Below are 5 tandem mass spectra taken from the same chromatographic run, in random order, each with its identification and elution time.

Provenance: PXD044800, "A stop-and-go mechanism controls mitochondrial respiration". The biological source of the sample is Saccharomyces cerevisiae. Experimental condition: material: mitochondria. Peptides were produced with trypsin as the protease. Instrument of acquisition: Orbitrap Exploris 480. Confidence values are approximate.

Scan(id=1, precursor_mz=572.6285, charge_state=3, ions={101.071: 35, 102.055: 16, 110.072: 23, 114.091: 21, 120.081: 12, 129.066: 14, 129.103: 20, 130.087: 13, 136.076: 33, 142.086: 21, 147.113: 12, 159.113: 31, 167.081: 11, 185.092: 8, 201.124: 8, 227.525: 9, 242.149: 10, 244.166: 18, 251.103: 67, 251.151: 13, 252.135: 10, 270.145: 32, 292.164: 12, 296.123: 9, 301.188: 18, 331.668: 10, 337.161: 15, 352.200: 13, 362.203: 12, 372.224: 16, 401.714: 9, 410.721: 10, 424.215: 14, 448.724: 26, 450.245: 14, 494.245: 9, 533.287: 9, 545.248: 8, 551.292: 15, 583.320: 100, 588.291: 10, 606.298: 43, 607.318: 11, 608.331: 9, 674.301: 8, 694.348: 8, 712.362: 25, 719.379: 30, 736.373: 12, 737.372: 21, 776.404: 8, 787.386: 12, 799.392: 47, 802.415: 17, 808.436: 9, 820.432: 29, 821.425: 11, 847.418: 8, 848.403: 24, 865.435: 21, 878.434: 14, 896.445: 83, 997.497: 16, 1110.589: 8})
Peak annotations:
m/z 101.071: Q immonium
m/z 102.055: E immonium
m/z 110.072: H immonium
m/z 114.091: a1
m/z 129.066: int. AG
m/z 129.103: y1-H2O
m/z 130.087: y1-NH3
m/z 142.086: b1
m/z 147.113: y1
m/z 167.081: int. PS-H2O
m/z 185.092: int. PS
m/z 242.149: a2
m/z 244.166: y2
m/z 251.151: int. HL
m/z 252.135: b2-H2O
m/z 270.145: b2
m/z 292.164: y6++
m/z 301.188: y3
m/z 337.161: int. AQH
m/z 352.200: int. HLT
m/z 372.224: y4
m/z 401.714: b7-H2O++
m/z 410.721: b7++
m/z 448.724: y9++
m/z 450.245: b8-H2O++
m/z 494.245: b9-NH3++
m/z 583.320: y6
m/z 588.291: b5-H2O
m/z 606.298: b5
m/z 694.348: y7-H2O
m/z 712.362: y7
m/z 719.379: b6
m/z 799.392: y8
m/z 802.415: b7-H2O
m/z 820.432: b7
m/z 878.434: y9-H2O
m/z 896.445: y9
m/z 997.497: y10
m/z 1110.589: y11
What it could be:
1. [+27.9949]-LQAQHLTPSEPNAGPK (strong, 85%)
RT (min): 76.9

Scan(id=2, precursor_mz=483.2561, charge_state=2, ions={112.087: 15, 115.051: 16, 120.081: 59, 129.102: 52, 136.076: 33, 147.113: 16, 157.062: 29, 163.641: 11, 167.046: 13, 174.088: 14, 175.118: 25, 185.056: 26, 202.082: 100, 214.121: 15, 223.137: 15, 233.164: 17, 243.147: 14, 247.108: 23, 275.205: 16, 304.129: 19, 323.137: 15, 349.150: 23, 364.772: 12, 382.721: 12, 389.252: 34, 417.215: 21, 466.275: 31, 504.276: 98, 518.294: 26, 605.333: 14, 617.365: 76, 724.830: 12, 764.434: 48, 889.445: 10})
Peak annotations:
m/z 120.081: F immonium
m/z 129.102: y1-H2O
m/z 147.113: y1
m/z 174.088: a2
m/z 185.056: b2-NH3
m/z 202.082: b2
m/z 243.147: int. NK
m/z 275.205: y2
m/z 349.150: b3
m/z 382.721: y6++
m/z 389.252: y3
m/z 504.276: y4
m/z 617.365: y5
m/z 764.434: y6
What it could be:
1. SNFIN[+0.9840]NKK (strong, 90%)
2. SNFINN[+0.9840]KK (very weak, 10%)
The fragments leave the site open.
RT (min): 32.9

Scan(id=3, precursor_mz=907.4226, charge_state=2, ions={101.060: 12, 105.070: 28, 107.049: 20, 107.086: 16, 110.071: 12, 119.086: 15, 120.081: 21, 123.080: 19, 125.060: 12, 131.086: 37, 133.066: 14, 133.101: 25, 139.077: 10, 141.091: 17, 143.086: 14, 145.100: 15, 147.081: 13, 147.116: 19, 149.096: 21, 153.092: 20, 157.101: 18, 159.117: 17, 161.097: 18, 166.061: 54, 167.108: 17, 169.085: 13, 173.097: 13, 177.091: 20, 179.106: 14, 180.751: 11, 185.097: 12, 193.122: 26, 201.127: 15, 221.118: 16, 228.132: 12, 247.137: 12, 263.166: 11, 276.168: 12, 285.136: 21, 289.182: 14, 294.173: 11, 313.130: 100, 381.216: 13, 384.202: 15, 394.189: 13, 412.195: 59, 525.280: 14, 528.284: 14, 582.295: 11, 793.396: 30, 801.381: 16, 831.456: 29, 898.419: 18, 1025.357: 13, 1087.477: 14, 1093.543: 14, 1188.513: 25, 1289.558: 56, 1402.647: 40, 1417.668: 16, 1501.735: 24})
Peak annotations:
m/z 110.071: H immonium
m/z 120.081: F immonium
m/z 147.116: y1
m/z 166.061: b1
m/z 285.136: a2
m/z 313.130: b2
m/z 381.216: y3
m/z 384.202: a3
m/z 394.189: b3-H2O
m/z 412.195: b3
m/z 525.280: b4
m/z 528.284: y4
m/z 801.381: y7
m/z 898.419: parent-H2O++
m/z 1087.477: y10
m/z 1188.513: y11
m/z 1289.558: y12
m/z 1402.647: y13
m/z 1501.735: y14
What it could be:
1. [+27.9949]-HFVITTNGDSGEFFSK (strong, 90%)
RT (min): 114.8

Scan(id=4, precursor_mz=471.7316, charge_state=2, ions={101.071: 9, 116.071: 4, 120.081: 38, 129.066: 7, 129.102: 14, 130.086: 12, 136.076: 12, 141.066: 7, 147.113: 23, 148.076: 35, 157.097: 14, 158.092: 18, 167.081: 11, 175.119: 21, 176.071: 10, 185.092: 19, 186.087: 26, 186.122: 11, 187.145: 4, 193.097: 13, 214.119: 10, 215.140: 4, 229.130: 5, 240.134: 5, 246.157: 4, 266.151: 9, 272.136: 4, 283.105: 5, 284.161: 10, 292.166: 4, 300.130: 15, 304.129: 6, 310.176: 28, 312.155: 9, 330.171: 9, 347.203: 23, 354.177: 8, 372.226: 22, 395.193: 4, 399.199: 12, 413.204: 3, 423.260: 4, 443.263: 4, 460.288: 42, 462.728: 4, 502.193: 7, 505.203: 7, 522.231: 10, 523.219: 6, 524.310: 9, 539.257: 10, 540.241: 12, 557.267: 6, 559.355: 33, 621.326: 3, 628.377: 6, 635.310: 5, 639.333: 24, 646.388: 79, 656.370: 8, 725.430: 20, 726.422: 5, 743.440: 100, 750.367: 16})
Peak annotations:
m/z 101.071: Q immonium
m/z 120.081: F immonium
m/z 129.102: y1-H2O
m/z 130.086: y1-NH3
m/z 136.076: Y immonium
m/z 147.113: y1
m/z 148.076: a1
m/z 176.071: b1
m/z 292.166: y2-H2O
m/z 304.129: b2
m/z 310.176: y2
m/z 423.260: y3
m/z 462.728: parent-H2O++
m/z 502.193: b4-H2O
m/z 524.310: y4
m/z 621.326: y5-H2O
m/z 639.333: y5
m/z 750.367: y6-NH3
What it could be:
1. [+27.9949]-FQDTLYK (strong, 90%)
RT (min): 97.1

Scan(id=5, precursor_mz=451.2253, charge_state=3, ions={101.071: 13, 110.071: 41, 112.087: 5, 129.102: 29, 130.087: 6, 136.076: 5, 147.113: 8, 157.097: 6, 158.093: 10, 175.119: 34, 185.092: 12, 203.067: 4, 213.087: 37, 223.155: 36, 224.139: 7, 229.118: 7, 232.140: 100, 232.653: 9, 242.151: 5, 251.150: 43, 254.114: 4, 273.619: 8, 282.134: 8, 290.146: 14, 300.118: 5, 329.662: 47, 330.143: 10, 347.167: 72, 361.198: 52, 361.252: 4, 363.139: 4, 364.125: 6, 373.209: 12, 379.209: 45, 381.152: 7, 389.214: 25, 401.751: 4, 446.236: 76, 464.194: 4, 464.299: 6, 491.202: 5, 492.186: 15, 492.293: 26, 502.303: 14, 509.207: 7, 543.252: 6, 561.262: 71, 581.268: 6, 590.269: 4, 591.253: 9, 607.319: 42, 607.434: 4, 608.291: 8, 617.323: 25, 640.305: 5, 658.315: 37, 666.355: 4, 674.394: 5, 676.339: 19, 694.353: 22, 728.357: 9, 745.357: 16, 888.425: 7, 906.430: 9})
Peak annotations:
m/z 101.071: Q immonium
m/z 110.071: H immonium
m/z 112.087: R-NH3 immonium
m/z 157.097: int. SP-CO
m/z 158.093: y1-NH3
m/z 175.119: y1
m/z 185.092: int. SP
m/z 203.067: int. DS
m/z 213.087: int. PD
m/z 223.155: a2
m/z 229.118: int. ID
m/z 232.140: y2
m/z 242.151: int. IQ
m/z 251.150: b2
m/z 300.118: int. DSP
m/z 329.662: y6++
m/z 330.143: y3-NH3
m/z 347.167: y3
m/z 361.198: b3-H2O
m/z 379.209: b3
m/z 446.236: y4
m/z 464.299: a4
m/z 492.293: b4
m/z 543.252: y5-H2O
m/z 561.262: y5
m/z 607.319: b5
m/z 640.305: y6-H2O
m/z 658.315: y6
m/z 666.355: a6
m/z 676.339: b6-H2O
m/z 694.353: b6
m/z 888.425: b8-H2O
m/z 906.430: b8
What it could be:
1. HIQIDSPDVN[+0.9840]GR (very strong, 99%)
RT (min): 62.6